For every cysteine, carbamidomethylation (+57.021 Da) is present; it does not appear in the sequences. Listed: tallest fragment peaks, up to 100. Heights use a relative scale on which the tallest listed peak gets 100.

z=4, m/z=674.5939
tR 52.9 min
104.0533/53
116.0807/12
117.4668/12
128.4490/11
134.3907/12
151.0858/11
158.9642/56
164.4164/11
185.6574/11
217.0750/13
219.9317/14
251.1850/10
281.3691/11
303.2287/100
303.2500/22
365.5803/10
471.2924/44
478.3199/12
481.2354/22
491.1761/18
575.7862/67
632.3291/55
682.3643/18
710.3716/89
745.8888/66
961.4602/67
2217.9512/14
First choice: TLVAYHEAGHALVGALMPDYDPVQK - fairly confident
Modifications: none
Theoretical neutral mass: 2694.3476 Da
Error: -0.4 ppm
Intensity explained: 57%
Bond coverage: 6 of 24
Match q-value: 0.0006
Protein: ATP-dependent zinc metalloprotease FtsH 3 (ftsH3, P72991)
Protein positions: 418-442
Observed mass: 2694.346 Da
Residues the ladder does not order: T1-A11, V13-G14, L16-M17, P18-D21, P22-K25
Peak identities: b14^2 = 710.3716, b11^2 = 575.7862, y8 = 961.4602, b15^2 = 745.8888, b12^2 = 632.3291, M immonium = 104.0533, y4 = 471.2924, y8^2 = 481.2354, int PDYD = 491.1761

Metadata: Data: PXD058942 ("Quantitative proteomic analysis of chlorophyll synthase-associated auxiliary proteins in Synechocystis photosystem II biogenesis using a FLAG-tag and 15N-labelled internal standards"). Species: Synechocystis sp. PCC 6803. Sample conditions: strain: FLAG-ChlG/ΔchlG/ΔhliC; genotype: FLAG-tagged ChlG, chlG deletion, hliC knockout; material: thylakoid membranes; treatment: high light (300 µmol photons m-2 s-1); time: 2 h high light; medium: BG11; extract: anti-FLAG pulldown of FLAG-ChlG complexes. Proteolytic enzyme: trypsin. Instrument of acquisition: Q Exactive HF.